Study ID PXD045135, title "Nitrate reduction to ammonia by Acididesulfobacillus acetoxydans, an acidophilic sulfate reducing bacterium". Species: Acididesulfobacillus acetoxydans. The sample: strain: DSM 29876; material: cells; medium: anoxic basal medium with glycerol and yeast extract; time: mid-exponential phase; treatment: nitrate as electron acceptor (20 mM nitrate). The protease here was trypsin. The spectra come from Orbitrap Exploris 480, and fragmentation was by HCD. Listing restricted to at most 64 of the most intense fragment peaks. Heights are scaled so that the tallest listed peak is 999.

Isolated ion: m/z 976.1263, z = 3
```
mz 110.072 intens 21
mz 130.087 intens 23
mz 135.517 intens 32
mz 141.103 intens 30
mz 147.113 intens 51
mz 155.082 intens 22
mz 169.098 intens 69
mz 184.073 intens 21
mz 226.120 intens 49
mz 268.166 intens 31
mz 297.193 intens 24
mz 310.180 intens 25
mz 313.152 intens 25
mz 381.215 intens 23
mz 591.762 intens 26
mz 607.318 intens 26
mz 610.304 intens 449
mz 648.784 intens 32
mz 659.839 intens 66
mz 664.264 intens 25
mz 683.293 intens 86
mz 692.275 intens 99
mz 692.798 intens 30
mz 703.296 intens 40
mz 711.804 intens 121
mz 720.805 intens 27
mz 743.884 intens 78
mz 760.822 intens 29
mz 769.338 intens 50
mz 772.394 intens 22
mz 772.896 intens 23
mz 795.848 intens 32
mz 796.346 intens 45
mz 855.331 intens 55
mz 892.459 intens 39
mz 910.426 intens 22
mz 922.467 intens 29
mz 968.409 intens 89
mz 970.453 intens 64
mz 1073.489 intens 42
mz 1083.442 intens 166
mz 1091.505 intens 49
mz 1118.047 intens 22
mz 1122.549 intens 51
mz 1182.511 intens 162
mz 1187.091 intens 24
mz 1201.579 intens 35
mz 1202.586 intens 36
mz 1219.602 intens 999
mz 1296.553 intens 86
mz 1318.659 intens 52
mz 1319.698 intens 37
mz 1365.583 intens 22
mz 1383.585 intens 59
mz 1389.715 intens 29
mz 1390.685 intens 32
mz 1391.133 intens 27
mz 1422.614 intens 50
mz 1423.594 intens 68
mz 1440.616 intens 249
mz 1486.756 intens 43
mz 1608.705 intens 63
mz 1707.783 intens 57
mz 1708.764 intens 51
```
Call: [Gln->pyro-Glu]-QEEGGAHYLDVNSGPAVPTEERPEAYK - near certain, 99%
Mods: cyclisation to pyroglutamate on the N-terminus; Calculated monoisotopic mass: 2925.3417 Da; Mass error: +5.3 ppm; Share of listed intensity explained: 91%; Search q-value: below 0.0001; Source protein: Dihydropteroate synthase, DHPS (DEACI_1300, A0A8S0XC08); Protein positions: 34-60; Organism: Acididesulfobacillus acetoxydans; Order not shown by the fragments: Q1-H7, T19-E20, E21-R22, P23-E24
Ions assigned:
```
mz 110.072 intens 21 (Imm-H)
mz 130.087 intens 23 (y1-NH3)
mz 135.517 intens 32 (n/a)
mz 141.103 intens 30 (internal PA-CO)
mz 147.113 intens 51 (y1)
mz 155.082 intens 22 (internal GP)
mz 169.098 intens 69 (internal PA)
mz 184.073 intens 21 (n/a)
mz 226.120 intens 49 (internal GPA)
mz 268.166 intens 31 (internal PAV)
mz 297.193 intens 24 (n/a)
mz 310.180 intens 25 (y2)
mz 313.152 intens 25 (internal SGPA)
mz 381.215 intens 23 (y3)
mz 591.762 intens 26 (b11^2)
mz 607.318 intens 26 (y5)
mz 610.304 intens 449 (y10^2)
mz 648.784 intens 32 (b12^2)
mz 659.839 intens 66 (y11^2)
mz 664.264 intens 25 (n/a)
mz 683.293 intens 86 (b13-H2O^2)
mz 692.275 intens 99 (b7)
mz 692.798 intens 30 (n/a)
mz 703.296 intens 40 (n/a)
mz 711.804 intens 121 (b14-H2O^2)
mz 720.805 intens 27 (b14^2)
mz 743.884 intens 78 (y13^2)
mz 760.822 intens 29 (b15-NH3^2)
mz 769.338 intens 50 (b15^2)
mz 772.394 intens 22 (y14^2)
mz 772.896 intens 23 (y14^2 13C)
mz 795.848 intens 32 (b16-H2O^2)
mz 796.346 intens 45 (b16-NH3^2)
mz 855.331 intens 55 (b8)
mz 892.459 intens 39 (y7)
mz 910.426 intens 22 (n/a)
mz 922.467 intens 29 (y17^2)
mz 968.409 intens 89 (b9)
mz 970.453 intens 64 (parent-NH3^3)
mz 1073.489 intens 42 (b21-H2O^2)
mz 1083.442 intens 166 (b10)
mz 1091.505 intens 49 (n/a)
mz 1118.047 intens 22 (y20^2)
mz 1122.549 intens 51 (y9)
mz 1182.511 intens 162 (b11)
mz 1187.091 intens 24 (n/a)
mz 1201.579 intens 35 (y10-H2O)
mz 1202.586 intens 36 (y10-NH3)
mz 1219.602 intens 999 (y10)
mz 1296.553 intens 86 (b12)
mz 1318.659 intens 52 (y11)
mz 1319.698 intens 37 (n/a)
mz 1365.583 intens 22 (b13-H2O)
mz 1383.585 intens 59 (b13)
mz 1389.715 intens 29 (y12)
mz 1390.685 intens 32 (n/a)
mz 1391.133 intens 27 (n/a)
mz 1422.614 intens 50 (b14-H2O)
mz 1423.594 intens 68 (b14-NH3)
mz 1440.616 intens 249 (b14)
mz 1486.756 intens 43 (y13)
mz 1608.705 intens 63 (b16)
mz 1707.783 intens 57 (b17)
mz 1708.764 intens 51 (n/a)
```